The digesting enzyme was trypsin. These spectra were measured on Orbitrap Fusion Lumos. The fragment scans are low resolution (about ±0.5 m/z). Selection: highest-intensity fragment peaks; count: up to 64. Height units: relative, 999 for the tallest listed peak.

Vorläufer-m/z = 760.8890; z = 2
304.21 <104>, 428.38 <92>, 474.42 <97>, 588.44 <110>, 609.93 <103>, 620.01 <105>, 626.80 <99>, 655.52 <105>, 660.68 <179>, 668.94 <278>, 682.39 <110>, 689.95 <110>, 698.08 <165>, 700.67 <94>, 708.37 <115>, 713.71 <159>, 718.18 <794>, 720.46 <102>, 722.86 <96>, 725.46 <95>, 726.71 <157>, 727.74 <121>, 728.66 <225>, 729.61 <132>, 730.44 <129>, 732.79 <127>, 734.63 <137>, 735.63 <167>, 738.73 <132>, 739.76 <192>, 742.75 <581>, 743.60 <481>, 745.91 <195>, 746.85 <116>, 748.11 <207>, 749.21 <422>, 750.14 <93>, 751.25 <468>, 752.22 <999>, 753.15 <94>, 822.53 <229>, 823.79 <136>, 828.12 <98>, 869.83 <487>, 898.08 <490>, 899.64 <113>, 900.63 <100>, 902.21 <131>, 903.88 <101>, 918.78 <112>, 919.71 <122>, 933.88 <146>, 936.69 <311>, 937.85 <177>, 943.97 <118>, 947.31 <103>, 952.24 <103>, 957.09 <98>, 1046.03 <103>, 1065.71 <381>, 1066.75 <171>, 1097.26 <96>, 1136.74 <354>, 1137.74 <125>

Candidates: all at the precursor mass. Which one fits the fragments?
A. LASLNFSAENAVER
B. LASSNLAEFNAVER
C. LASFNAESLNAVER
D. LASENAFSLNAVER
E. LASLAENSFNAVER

Answer: E
Matched b and y ion counts: 6 for A, 6 for B, 5 for C, 5 for D and 10 for E.

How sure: very high, 99%
Fragment annotation: y(2) at 304.21; y(4) at 474.42; y(5) at 588.44; y(6) at 735.63; prec-H2O++ at 752.22; y(7) at 822.53; y(8) at 936.69; y(8) iso1 at 937.85; y(9) at 1065.71; y(9) iso1 at 1066.75; y(10) at 1136.74; y(10) iso1 at 1137.74